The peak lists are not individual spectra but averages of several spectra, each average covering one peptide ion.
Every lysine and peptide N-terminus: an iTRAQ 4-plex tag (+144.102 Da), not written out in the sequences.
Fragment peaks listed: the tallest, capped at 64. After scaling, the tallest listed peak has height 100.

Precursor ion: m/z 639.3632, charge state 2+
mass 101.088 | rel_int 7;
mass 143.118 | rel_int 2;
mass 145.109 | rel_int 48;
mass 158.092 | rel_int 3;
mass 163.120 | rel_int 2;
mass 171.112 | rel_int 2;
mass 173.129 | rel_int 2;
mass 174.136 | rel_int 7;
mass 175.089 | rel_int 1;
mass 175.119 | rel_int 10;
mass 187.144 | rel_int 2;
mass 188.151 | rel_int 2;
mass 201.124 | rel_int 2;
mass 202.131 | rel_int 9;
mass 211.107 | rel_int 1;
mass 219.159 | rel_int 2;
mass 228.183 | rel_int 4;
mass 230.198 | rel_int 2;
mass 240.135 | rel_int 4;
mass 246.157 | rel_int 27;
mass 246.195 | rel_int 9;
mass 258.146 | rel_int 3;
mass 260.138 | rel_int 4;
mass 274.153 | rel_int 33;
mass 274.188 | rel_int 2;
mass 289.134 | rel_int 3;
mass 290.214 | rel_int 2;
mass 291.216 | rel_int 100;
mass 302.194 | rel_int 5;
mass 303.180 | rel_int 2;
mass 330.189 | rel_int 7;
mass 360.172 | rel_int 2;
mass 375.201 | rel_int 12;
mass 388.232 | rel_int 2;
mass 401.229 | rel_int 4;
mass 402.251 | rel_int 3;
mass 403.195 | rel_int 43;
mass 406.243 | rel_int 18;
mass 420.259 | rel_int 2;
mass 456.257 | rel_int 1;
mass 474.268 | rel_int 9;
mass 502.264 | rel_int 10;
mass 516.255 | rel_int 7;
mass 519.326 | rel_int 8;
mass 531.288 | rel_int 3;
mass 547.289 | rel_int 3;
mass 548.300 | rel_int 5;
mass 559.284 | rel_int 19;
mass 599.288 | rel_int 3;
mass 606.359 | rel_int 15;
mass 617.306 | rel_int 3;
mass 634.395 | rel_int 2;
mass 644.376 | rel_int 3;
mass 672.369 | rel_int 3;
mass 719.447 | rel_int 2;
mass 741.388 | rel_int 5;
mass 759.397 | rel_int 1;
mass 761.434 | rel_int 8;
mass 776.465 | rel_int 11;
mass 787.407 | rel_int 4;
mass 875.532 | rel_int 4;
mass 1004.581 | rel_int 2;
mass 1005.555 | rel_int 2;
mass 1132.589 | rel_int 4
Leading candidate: EEVGLSLDK - firm
PTMs: only the fixed ones; Theoretical neutral mass: 1276.7118 Da; Bond coverage: 8 of 8
Ions assigned:
mass 101.088 | rel_int 7 | id none;
mass 143.118 | rel_int 2 | id GL-CO internal;
mass 145.109 | rel_int 48 | id whole tag;
mass 158.092 | rel_int 3 | id none;
mass 163.120 | rel_int 2 | id none;
mass 171.112 | rel_int 2 | id GL internal;
mass 173.129 | rel_int 2 | id LS-CO internal;
mass 174.136 | rel_int 7 | id none;
mass 175.089 | rel_int 1 | id none;
mass 175.119 | rel_int 10 | id none;
mass 187.144 | rel_int 2 | id none;
mass 188.151 | rel_int 2 | id none;
mass 201.124 | rel_int 2 | id LS internal;
mass 202.131 | rel_int 9 | id none;
mass 211.107 | rel_int 1 | id none;
mass 219.159 | rel_int 2 | id none;
mass 228.183 | rel_int 4 | id none;
mass 230.198 | rel_int 2 | id none;
mass 240.135 | rel_int 4 | id GLS-H2O internal;
mass 246.157 | rel_int 27 | id a(1);
mass 246.195 | rel_int 9 | id none;
mass 258.146 | rel_int 3 | id GLS internal;
mass 260.138 | rel_int 4 | id none;
mass 274.153 | rel_int 33 | id b(1);
mass 274.188 | rel_int 2 | id y(1)-NH3;
mass 289.134 | rel_int 3 | id none;
mass 290.214 | rel_int 2 | id none;
mass 291.216 | rel_int 100 | id y(1);
mass 302.194 | rel_int 5 | id none;
mass 303.180 | rel_int 2 | id none;
mass 330.189 | rel_int 7 | id none;
mass 360.172 | rel_int 2 | id none;
mass 375.201 | rel_int 12 | id a(2);
mass 388.232 | rel_int 2 | id y(2)-H2O;
mass 401.229 | rel_int 4 | id none;
mass 402.251 | rel_int 3 | id none;
mass 403.195 | rel_int 43 | id b(2);
mass 406.243 | rel_int 18 | id y(2);
mass 420.259 | rel_int 2 | id none;
mass 456.257 | rel_int 1 | id none;
mass 474.268 | rel_int 9 | id a(3);
mass 502.264 | rel_int 10 | id b(3);
mass 516.255 | rel_int 7 | id none;
mass 519.326 | rel_int 8 | id y(3);
mass 531.288 | rel_int 3 | id a(4);
mass 547.289 | rel_int 3 | id none;
mass 548.300 | rel_int 5 | id none;
mass 559.284 | rel_int 19 | id b(4);
mass 599.288 | rel_int 3 | id none;
mass 606.359 | rel_int 15 | id y(4);
mass 617.306 | rel_int 3 | id none;
mass 634.395 | rel_int 2 | id none;
mass 644.376 | rel_int 3 | id a(5);
mass 672.369 | rel_int 3 | id b(5);
mass 719.447 | rel_int 2 | id y(5);
mass 741.388 | rel_int 5 | id b(6)-H2O;
mass 759.397 | rel_int 1 | id b(6);
mass 761.434 | rel_int 8 | id none;
mass 776.465 | rel_int 11 | id y(6);
mass 787.407 | rel_int 4 | id none;
mass 875.532 | rel_int 4 | id y(7);
mass 1004.581 | rel_int 2 | id y(8);
mass 1005.555 | rel_int 2 | id none;
mass 1132.589 | rel_int 4 | id none

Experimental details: Sample: Arabidopsis thaliana. Frag. method: HCD.